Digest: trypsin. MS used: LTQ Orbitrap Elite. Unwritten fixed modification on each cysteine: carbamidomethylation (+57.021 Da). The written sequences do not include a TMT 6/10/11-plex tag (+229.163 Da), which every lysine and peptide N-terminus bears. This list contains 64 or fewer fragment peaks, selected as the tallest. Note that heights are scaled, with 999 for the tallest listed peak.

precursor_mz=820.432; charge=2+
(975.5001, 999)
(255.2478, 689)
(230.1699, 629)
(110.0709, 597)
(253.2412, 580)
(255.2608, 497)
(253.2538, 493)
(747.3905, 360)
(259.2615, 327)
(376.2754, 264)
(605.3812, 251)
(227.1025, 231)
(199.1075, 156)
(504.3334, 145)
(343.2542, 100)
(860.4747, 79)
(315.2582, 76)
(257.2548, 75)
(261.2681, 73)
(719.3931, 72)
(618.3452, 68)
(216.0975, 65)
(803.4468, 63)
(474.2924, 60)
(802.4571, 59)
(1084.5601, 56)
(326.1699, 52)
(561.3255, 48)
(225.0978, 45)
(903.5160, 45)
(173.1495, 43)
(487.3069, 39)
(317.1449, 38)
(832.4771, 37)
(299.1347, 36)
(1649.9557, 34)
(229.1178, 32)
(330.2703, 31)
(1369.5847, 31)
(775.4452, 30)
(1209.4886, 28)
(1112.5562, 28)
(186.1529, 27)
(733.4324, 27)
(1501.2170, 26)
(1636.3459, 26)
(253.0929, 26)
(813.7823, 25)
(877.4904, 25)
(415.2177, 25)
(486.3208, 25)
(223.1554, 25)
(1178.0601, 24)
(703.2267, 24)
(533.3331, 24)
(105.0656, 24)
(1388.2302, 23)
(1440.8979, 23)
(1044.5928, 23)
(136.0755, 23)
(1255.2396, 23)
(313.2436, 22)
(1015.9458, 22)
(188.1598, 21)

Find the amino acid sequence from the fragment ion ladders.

Neutral mass 1638.849 Da (precursor m/z 820.432, 2+).

Stepping through the b ions from the N-terminus, beginning from a proton (1.007):
b1 343.2542: +342.2469 = L/I with the terminal +229.16
b2 474.2924: +131.0382 = M
b3 561.3255: +87.0331 = S
b4 618.3452: +57.0197 = G
b5 747.3905: +129.0453 = E
b6 860.4747: +113.0842 = L/I
b7 975.5001: +115.0254 = D
b8 1112.5562: +137.0561 = H
Subtracting water and the last b ion from MH+: 509.29 = a gap that this step does not resolve

Putting the steps together: LMSGELDH<gap 509.29>. This is not a full sequence. Mass does not tell L from I, so L stands for either.

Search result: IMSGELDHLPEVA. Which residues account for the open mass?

509.29: LPEVA, 509.285 by calculation
Whole peptide: calculated 1638.849 Da, measured 1638.849.

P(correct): 99%
Assigned peaks: {"975.5001": "b7", "230.1699": "intact tag", "110.0709": "H immonium", "747.3905": "b5", "343.2542": "b1", "860.4747": "b6", "315.2582": "a1", "719.3931": "a5", "618.3452": "b4", "474.2924": "b2", "1084.5601": "a8", "326.1699": "internal-PEV", "561.3255": "b3", "832.4771": "a6", "1112.5562": "b8", "415.2177": "y4", "533.3331": "a3"}